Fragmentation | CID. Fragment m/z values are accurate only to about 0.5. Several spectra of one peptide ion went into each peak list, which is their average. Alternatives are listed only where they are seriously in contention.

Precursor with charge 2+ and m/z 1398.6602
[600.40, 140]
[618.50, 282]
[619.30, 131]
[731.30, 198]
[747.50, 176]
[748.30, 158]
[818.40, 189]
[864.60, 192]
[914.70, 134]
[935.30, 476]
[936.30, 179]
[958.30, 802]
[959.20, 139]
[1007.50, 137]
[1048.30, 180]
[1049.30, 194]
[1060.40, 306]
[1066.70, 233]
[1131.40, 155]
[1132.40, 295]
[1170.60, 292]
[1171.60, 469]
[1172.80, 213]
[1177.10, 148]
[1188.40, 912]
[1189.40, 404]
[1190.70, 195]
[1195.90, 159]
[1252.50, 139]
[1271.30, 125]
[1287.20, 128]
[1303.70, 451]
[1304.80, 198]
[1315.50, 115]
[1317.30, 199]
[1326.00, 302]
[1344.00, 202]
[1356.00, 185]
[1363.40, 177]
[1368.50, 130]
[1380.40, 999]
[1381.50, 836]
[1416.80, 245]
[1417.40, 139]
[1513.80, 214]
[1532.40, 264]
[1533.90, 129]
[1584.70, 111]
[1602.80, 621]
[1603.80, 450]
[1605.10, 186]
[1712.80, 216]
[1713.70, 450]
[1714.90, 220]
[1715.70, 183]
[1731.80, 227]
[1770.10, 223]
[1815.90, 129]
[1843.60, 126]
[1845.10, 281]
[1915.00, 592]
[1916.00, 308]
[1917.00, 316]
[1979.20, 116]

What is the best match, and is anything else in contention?
EFEETMDALQADIDQLEAEKTELK
Confidence: secure, 99%

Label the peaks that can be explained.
[(600.40, "y5-H2O"), (618.50, "y5"), (747.50, "y6"), (818.40, "y7"), (935.30, "b8-H2O"), (936.30, "b8-H2O iso1"), (958.30, "y17++"), (1048.30, "b9-H2O"), (1060.40, "y9"), (1170.60, "y10-H2O"), (1171.60, "y10-NH3"), (1188.40, "y10"), (1189.40, "y10 iso1"), (1303.70, "y11"), (1304.80, "y11 iso1"), (1326.00, "b23++"), (1363.40, "b12-NH3"), (1380.40, "b12"), (1381.50, "b12 iso1"), (1416.80, "y12"), (1513.80, "y13-H2O"), (1602.80, "y14"), (1603.80, "y14 iso1"), (1712.80, "y15-H2O"), (1915.00, "y17"), (1916.00, "y17 iso1")]

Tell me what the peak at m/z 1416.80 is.
The signal at m/z 1416.80 corresponds to y12, namely the last 12 residues (IDQLEAEKTELK), charge 1+.

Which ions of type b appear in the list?
b12 and b23.

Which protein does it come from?
Dynactin subunit 1 (Dctn1, P28023), residues 1010 to 1033.

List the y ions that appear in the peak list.
y5, y6, y7, y9, y10, y11, y12, y14 and y17.